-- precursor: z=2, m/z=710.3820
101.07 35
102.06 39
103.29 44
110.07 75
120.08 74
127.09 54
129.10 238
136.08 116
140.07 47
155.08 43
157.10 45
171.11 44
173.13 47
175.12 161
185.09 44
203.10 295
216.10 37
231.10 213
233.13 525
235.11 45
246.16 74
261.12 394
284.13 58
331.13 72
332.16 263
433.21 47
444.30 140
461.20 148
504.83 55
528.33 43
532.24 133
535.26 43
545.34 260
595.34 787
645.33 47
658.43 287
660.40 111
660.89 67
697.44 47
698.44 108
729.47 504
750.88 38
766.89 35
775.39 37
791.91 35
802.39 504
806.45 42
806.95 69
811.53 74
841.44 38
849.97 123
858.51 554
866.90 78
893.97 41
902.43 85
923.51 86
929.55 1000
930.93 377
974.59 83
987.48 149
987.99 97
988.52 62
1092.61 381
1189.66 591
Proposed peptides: {"TEPYAEAITGLVR": "99%"}
Modified residues: none; Theoretical neutral mass: 1418.7405 Da; Error: +6.3 ppm; Bonds covered: 9 of 12; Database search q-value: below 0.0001; Source protein: Electron transfer flavoprotein subunit alpha (DEACI_2542, A0A8S0WGG4); Species: Acididesulfobacillus acetoxydans; Precursor neutral mass: 1418.749 Da
Ions assigned: y1 175.12 | y4 444.30 | y5 545.34 | y6 658.43 | y7 729.47 | y8 858.51 | y9 929.55 | y10 1092.61 | y11 1189.66 | y11 2+ 595.34 | b2 231.10 | a2 203.10 | internal-GL 171.11 | internal-PY-CO 233.13 | internal-YA 235.11 | internal-PY 261.12 | internal-PYA 332.16 | internal-EPYA 461.20 | internal-PYAEA 532.24 | internal-PYAEAI 645.33 | E immonium 102.06 | Y immonium 136.08

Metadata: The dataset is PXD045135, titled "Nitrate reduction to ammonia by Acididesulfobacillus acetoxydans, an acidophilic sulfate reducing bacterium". In terms of species, the sample is from Acididesulfobacillus acetoxydans. Experimental condition: strain: DSM 29876; material: cells; medium: anoxic basal medium with glycerol and yeast extract; time: mid-exponential phase; treatment: sulfate as electron acceptor (20 mM sulfate). The digestion used trypsin. Acquisition: HCD on Orbitrap Exploris 480.